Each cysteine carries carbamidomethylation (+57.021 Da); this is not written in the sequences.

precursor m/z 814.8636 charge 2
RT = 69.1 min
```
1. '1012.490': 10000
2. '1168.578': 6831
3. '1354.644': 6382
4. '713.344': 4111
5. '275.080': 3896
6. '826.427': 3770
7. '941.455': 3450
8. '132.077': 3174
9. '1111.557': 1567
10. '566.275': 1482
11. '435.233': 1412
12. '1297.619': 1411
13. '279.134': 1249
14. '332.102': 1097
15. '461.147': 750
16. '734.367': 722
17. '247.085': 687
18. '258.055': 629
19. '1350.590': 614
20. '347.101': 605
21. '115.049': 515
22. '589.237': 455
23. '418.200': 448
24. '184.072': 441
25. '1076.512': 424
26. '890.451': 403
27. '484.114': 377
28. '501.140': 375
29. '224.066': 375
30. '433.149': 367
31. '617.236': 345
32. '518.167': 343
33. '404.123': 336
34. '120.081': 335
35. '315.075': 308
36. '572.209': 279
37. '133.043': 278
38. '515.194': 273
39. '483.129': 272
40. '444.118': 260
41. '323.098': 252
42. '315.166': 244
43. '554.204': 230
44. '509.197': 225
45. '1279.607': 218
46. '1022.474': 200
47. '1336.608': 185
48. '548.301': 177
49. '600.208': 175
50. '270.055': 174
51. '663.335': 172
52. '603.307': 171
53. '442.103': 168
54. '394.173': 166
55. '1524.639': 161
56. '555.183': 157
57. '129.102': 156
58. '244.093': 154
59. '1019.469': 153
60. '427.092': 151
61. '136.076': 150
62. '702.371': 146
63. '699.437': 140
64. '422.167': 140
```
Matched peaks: 279.134 y2 | 435.233 y3 | 566.275 y4 | 713.344 y5 | 826.427 y6 | 941.455 y7 | 1012.490 y8 | 1111.557 y9 | 1168.578 y10 | 1297.619 y11 | 1354.644 y12 | 275.080 b2 | 332.102 b3 | 461.147 b4 | 518.167 b5 | 617.236 b6 | 1350.590 b12 | 1279.607 y11-H2O | 258.055 b2-NH3 | 315.075 b3-NH3 | 444.118 b4-NH3 | 501.140 b5-NH3 | 600.208 b6-NH3 | 247.085 a2 | 433.149 a4 | 589.237 a6 | 244.093 GEG internal | 347.101 CGE internal | 404.123 CGEG internal | 548.301 IFMR internal | 120.081 F immonium | 133.043 C(cam) immonium | 136.076 Y immonium
Peptide: NCGEGVADIFMRPY, 99%
Formula: C70H105N19O22S2
Monoisotopic mass: 1627.7123 Da
Precursor error: +0.2 ppm
Explained intensity: 83%
Bonds covered: 11 of 13
Species: Sordaria macrospora
Cleavage: one end was not made by the enzyme
Stretches of unproven order: N1-C2, P13-Y14

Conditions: The sample under study is from Sordaria macrospora. Sample details: strain: R19027 (wild type); genotype: wild type; genome: PRJNA391581; material: mycelium; time: 7 days; medium: BMM liquid medium; method: trypsin digestion, pH 8. Protease for the digest: trypsin.